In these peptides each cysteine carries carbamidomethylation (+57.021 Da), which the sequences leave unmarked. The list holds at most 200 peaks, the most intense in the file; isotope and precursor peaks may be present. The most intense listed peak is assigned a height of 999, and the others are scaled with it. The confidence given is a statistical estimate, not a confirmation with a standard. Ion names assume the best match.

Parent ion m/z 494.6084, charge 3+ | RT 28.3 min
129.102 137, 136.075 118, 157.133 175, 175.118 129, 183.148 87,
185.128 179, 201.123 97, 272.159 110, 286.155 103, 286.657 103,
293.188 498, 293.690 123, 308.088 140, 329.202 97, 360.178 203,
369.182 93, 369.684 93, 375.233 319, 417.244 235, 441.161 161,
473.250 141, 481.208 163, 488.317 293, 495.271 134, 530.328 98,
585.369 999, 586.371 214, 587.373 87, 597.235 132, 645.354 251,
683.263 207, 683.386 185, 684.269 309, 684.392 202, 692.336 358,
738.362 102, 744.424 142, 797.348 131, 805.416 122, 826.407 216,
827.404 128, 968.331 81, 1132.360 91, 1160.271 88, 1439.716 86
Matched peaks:
| m/z | ion |
|---|---|
| 175.12 | y_1 |
| 375.23 | y_3 |
| 488.32 | y_4 |
| 585.37 | y_5 |
| 293.19 | y_5^2 |
| 826.41 | b_8 |
| 369.18 | b_7-18^2 |
| 201.12 | int(TV) |
| 136.08 | imm(Y) |
| 293.69 | y_5^2 M+1 |
| 586.37 | y_5 M+1 |
| 587.37 | y_5 M+2 |
| 827.40 | b_8 M+1 |
Call: KAFYGTSAAPLTVR
ID confidence: 0.90
Also possible: nothing close
Modifications: none
Chemical formula: C68H108N18O19
Theoretical neutral mass: 1480.8038 Da
Precursor mass error: -0.3 ppm
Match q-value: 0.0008
Protein match: Pre-mycofactocin glycosyltransferase (mftF, A0QSC1)
Precursor neutral mass: 1480.803 Da
Residues whose order the peaks leave open: K1-A8, T12-V13
Looks chimeric with: CLKAPILSDSSCK/3 at m/z 493.58, with b_4 473.25, y_4 481.21, y_6 683.26, b_6 683.39

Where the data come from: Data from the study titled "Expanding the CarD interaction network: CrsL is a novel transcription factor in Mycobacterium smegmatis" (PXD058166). Sampled organism(s): Mycolicibacterium smegmatis. Recorded for this sample: material: cells; genotype: wild type (untagged); time: stationary phase (24 h); medium: Middlebrook 7H9 with 0.2% glycerol and 0.05% Tween 80; extract: anti-FLAG immunoprecipitation eluate. Proteins were cut into peptides with trypsin. MS2 spectra: HCD, acquired on Orbitrap Fusion Lumos.